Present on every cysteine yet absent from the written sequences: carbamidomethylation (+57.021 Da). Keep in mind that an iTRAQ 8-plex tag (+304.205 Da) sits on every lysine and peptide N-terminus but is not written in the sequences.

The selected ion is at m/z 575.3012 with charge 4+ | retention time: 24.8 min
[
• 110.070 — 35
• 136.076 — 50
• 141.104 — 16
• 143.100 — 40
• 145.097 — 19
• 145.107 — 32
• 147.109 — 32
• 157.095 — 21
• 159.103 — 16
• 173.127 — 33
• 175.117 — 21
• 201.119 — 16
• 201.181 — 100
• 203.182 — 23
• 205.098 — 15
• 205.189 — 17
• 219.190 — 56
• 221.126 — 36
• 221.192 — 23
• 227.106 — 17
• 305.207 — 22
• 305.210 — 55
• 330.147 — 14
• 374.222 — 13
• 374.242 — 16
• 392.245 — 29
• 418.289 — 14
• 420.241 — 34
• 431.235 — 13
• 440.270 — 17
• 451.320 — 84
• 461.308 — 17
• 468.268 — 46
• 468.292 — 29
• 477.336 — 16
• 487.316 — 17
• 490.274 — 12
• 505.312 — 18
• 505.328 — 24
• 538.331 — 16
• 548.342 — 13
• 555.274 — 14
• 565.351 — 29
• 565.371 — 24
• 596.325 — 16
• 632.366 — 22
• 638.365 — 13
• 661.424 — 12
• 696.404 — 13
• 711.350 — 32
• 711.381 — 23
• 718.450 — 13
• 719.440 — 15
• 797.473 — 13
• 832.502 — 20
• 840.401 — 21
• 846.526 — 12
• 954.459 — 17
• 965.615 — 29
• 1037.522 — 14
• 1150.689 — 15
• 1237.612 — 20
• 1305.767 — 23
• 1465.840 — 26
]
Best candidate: YQDENTVTFVTMNK
Chance of being right: 0.99
Could also be: none
PTMs: only the fixed ones; Elemental formula: C87[13C]14H160N24[15N]2O32S; Theoretical neutral mass: 2297.1823 Da; Bonds covered: 8 of 13; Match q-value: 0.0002; Source protein: Elongation factor 1-gamma (Ahy_B08g089274, A0A444XX41); Measured neutral mass: 2297.176 Da; Residues whose order the peaks leave open: T6-T11
Ions assigned:
451.320,y1
565.371,y2
696.404,y3
468.268,b1
596.325,b2
711.350,b3
840.401,b4
954.459,b5
548.342,y2-NH3
1237.612,b8-H2O
136.076,immonium Y
305.210,cleaved tag

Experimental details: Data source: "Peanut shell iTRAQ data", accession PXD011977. The origin of the sample is Arachis hypogaea. Conditions of this sample: run type: fraction series; material: shell; extract: high-pH reversed-phase peptide fraction; itraq channels: mixed treatment conditions. The proteins underwent trypsin digestion. The instrument in this experiment was TripleTOF 5600.